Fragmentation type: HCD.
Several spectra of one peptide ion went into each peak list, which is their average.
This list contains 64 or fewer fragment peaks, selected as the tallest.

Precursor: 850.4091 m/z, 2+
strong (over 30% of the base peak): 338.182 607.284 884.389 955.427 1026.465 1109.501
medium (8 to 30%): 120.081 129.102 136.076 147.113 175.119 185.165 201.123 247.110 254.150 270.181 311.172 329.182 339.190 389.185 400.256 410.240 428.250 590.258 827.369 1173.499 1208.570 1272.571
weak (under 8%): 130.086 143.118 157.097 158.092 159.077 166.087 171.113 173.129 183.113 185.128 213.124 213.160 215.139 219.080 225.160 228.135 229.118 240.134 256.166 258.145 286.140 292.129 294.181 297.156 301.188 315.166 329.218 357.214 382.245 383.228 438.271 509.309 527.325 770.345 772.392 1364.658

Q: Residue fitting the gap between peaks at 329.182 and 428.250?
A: Here the gap is 99.068, a match for valine (V) with its residue mass of 99.068.

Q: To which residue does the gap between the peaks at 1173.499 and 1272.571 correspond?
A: Spacing 99.072 -> valine (V), residue mass 99.068.

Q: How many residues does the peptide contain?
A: 17 residues in total.

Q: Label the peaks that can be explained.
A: 175.119 is y1, 338.182 is y2, 607.284 is y5, 770.345 is y6, 827.369 is y7, 884.389 is y8, 955.427 is y9, 1026.465 is y10, 1173.499 is y11, 1272.571 is y12, 159.077 is b2, 329.182 is b4, 428.250 is b5, 158.092 is y1-NH3, 590.258 is y5-NH3, 1109.501 is y11-CH4SO, 1208.570 is y12-CH4SO, 1364.658 is y14-CH4SO, 254.150 is b3-H2O, 311.172 is b4-H2O, 410.240 is b5-H2O, 509.309 is b6-H2O, 301.188 is a4, 400.256 is a5, 129.102 is int(GV-CO), 143.118 is int(LG-CO), 157.097 is int(GV), 171.113 is int(LG), 173.129 is int(SL-CO), 183.113 is int(SL-H2O), 201.123 is int(SL), 219.080 is int(M[Oxidation]A), 240.134 is int(SLG-H2O), 247.110 is int(VM[Oxidation]), 256.166 is int(GVV), 258.145 is int(SLG), 270.181 is int(LGV), 357.214 is int(SLGV), 389.185 is int(VM[Oxidation]AA), 136.076 is imm Y, 339.190 is y2 iso1

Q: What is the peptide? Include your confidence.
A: ASLGVVM[Oxidation]AAGGYPGDYR
Probability correct: 99%

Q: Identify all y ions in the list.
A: y1, y2, y5, y6, y7, y8, y9, y10, y11 and y12.